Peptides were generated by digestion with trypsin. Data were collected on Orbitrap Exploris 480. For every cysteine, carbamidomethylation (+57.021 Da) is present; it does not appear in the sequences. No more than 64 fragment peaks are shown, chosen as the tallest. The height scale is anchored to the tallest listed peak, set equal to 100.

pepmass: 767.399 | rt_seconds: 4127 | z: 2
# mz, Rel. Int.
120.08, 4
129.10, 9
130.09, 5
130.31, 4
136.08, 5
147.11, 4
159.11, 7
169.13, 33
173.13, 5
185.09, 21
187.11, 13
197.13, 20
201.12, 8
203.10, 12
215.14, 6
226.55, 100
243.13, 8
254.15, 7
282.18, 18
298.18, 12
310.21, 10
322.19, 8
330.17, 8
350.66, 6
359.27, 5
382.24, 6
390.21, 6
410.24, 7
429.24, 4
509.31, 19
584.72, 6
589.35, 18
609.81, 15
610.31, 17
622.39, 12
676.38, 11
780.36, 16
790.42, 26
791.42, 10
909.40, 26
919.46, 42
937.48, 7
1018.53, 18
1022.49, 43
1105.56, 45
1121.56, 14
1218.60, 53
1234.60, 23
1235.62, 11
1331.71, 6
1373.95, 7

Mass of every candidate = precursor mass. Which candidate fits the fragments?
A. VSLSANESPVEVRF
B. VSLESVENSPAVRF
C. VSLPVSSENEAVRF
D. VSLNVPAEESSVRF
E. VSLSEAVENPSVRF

It is B, VSLESVENSPAVRF. The b and y ion matches total 3 for A, 10 for B, 3 for C, 3 for D and 4 for E.

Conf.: 99%
Explained peaks:
322.19: y2+
589.35: y5+
676.38: y6+
790.42: y7+
919.46: y8+
1018.53: y9+
1105.56: y10+
1234.60: y11+
187.11: b2+
429.24: b4+
282.18: b3-H2O+
159.11: a2+
330.17: internal SLE
120.08: imm F
Likely interfering peptide: TTLPVLENEFSQR/2 at m/z 767.40, with b2+ 203.10, y3+ 390.21, y6+ 780.36, y7+ 909.40, y8+ 1022.49, y9+ 1121.56